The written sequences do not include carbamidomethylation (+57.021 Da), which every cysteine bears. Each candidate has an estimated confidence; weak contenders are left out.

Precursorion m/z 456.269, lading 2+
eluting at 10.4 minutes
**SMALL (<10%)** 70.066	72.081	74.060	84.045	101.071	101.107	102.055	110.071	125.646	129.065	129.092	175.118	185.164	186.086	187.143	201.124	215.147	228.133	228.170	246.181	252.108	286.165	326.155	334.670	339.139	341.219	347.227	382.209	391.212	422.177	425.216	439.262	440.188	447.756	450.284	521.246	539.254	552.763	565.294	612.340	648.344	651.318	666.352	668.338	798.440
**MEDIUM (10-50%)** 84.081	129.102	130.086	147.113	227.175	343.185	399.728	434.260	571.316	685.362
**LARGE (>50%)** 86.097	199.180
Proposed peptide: LINHSTVK [99%]
Chemical formula: C40H70N12O12
Organism: Nasonia vitripennis
Observed mass: 910.523 Da
Fragment annotation: 72.08 = immonium V, 74.06 = immonium T, 84.08 = immonium K-NH3, 86.10 = immonium L/I, 101.11 = immonium K, 110.07 = immonium H, 129.10 = y1-H2O, 130.09 = y1-NH3, 147.11 = y1, 199.18 = a2, 201.12 = int(TV), 227.18 = b2, 228.13 = int(IN), 228.17 = y2-H2O, 246.18 = y2, 252.11 = int(NH), 286.17 = y5^2+, 334.67 = y6-NH3^2+, 339.14 = int(NHS), 341.22 = b3, 343.19 = y6^2+, 347.23 = y3, 391.21 = y7-NH3^2+, 399.73 = y7^2+, 425.22 = int(HSTV), 434.26 = y4, 440.19 = int(NHST), 447.76 = prec-NH3^2+, 571.32 = y5, 648.34 = b6-H2O, 666.35 = b6, 668.34 = y6-NH3, 685.36 = y6, 798.44 = y7

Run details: The sample was taken from Nasonia vitripennis. Digest: trypsin. Source instrument: Q Exactive HF.